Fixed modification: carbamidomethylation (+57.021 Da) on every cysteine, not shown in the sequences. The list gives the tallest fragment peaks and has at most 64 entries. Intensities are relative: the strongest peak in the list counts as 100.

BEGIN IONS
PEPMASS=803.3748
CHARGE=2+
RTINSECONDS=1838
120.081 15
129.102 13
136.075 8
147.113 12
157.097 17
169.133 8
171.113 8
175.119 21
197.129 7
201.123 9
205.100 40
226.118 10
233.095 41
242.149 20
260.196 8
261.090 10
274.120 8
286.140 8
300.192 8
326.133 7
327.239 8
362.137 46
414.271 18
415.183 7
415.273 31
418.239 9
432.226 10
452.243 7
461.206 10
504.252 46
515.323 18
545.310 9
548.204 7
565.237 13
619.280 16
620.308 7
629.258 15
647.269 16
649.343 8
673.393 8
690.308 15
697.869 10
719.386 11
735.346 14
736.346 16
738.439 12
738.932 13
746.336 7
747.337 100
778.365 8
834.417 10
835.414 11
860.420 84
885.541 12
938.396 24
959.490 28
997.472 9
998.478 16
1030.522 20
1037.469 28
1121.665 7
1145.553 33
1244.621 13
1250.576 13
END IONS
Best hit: TMEVDAVIGADGANSR
How sure: fairly high, 90%
Chemical formula: C64H108N20O26S | Monoisotopic mass: 1604.7464 Da | Precursor mass error: -7.1 ppm | Intensity explained: 53% | Cleavages seen: 10 of 15 | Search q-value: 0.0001 | Species: Arabidopsis thaliana
Fragment annotation:
171.113 → internal AV
175.119 → y_1
205.100 → a_2
233.095 → b_2
242.149 → internal IGA
261.090 → internal ME
286.140 → internal VDA
362.137 → b_3
415.183 → internal EVDA
461.206 → b_4
504.252 → y_5
619.280 → y_6
629.258 → b_6-H2O
647.269 → b_6
746.336 → b_7
747.337 → y_8
860.420 → y_9
959.490 → y_10
1030.522 → y_11
1145.553 → y_12
1244.621 → y_13
Probably co-isolated: FGSDAQYVAVGSMDR/2 at m/z 801.86, with y_5 565.237, y_7 735.346, y_8 834.417, y_9 997.472

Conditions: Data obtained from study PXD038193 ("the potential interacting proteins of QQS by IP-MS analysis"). Organism: Arabidopsis thaliana. Sample details: material: anthers; time: flower stage 12-15; genotype: QQS overexpression (35S:QQS-GFP); extract: anti-GFP immunoprecipitation. Digestion enzyme: trypsin. Precursors were fragmented using HCD; instrument: LTQ.